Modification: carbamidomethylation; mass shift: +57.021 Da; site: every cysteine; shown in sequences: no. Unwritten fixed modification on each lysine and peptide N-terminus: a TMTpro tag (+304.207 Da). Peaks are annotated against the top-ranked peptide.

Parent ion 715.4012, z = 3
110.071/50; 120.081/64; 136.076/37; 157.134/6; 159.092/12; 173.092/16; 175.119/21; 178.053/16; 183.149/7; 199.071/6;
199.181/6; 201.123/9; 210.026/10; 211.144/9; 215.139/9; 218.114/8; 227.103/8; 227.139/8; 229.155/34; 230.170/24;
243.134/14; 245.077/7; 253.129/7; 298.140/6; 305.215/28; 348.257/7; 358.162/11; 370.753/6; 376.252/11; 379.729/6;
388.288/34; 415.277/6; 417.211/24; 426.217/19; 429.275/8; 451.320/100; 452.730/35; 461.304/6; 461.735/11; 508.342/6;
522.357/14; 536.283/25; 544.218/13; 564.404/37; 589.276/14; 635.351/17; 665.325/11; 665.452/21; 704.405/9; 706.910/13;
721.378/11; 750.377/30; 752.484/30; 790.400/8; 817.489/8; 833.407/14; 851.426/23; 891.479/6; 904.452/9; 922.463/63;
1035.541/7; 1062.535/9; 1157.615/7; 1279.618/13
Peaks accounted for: 451.320 [y1 +K] | 564.404 [y2 +L] | 665.452 [y3 +T] | 752.484 [y4 +S] | 376.252 [b1 +A] | 536.283 [b2 +C] | 635.351 [b3 +V] | 750.377 [b4 +D] | 851.426 [b5 +T] | 922.463 [b6 +A] | 1035.541 [b7 +L] | 1279.618 [b9 +EN[Deamidated]] | 904.452 [b6-H2O] | 348.257 [a1] | 358.162 [int(LEN[Deamidated])] | 305.215 [whole tag]
Sequence: ACVDTALEN[Deamidated]LSTLK - favoured, 80%; else ACVDTALENLSTLK via the M+1 peak - outside chance, 15%
The 1 Da shift has two readings: isotope or deamidation.
Source protein: Fatty acid synthase (Fasn, P19096)
Protein positions: 1221-1234

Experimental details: Species in the dataset: Acyrthosiphon pisum and Mus musculus. The sample: material: tissue membrane protein fraction (pooled TMT mix of six tissues); tmt channels: kidney, heart, brain, liver, brown adipose tissue, white adipose tissue (2 replicates each), tissue mixture; extract: SDC-ACE enriched de-palmitoylated peptides; method: TMTpro labelling, high pH RP fractionation, Orbitrap Exploris 480, HCD; fraction: high pH fraction 05. The peptides come from proteins digested with trypsin. The peptide ions were fragmented by HCD.